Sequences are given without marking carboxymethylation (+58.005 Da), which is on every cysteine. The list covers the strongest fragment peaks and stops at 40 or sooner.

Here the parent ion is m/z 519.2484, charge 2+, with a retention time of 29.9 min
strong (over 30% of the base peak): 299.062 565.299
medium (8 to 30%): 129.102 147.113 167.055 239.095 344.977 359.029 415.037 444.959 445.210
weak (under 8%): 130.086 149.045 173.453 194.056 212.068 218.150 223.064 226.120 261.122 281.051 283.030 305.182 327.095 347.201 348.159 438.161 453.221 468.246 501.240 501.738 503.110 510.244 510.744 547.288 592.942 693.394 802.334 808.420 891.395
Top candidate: [Formyl]-SNDKPYSAK - 0.70; alternatively S[Formyl]NDKPYSAK - 0.20
Neutral mass: 1036.482 Da
Matched peaks, assuming the first: 147.113 -> y1 | 218.150 -> y2 | 305.182 -> y3 | 468.246 -> y4 | 565.299 -> y5 | 693.394 -> y6 | 347.201 -> y6^2 | 808.420 -> y7 | 129.102 -> y1-H2O | 130.086 -> y1-NH3 | 547.288 -> y5-H2O | 453.221 -> y8-NH3^2 | 212.068 -> b2-H2O | 327.095 -> b3-H2O | 802.334 -> b7-H2O | 510.244 -> prec-H2O^2 | 510.744 -> prec-H2O^2 iso1

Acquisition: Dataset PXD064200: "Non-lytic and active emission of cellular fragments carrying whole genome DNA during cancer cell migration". The sample material stems from Mus musculus. The study characterises large non-lytic cellular fragments, termed motile vesicles (MoVes), released by migrating cancer cells, and asks whether they carry genomic DNA and distinct proteins. Vesicle proteins isolated from the conditioned medium of mouse 4T1 breast cancer cells were profiled by LC-MS/MS. Only one run is deposited here, so no comparisons are supported. Protein cleavage by trypsin. Which instrument? Orbitrap Fusion.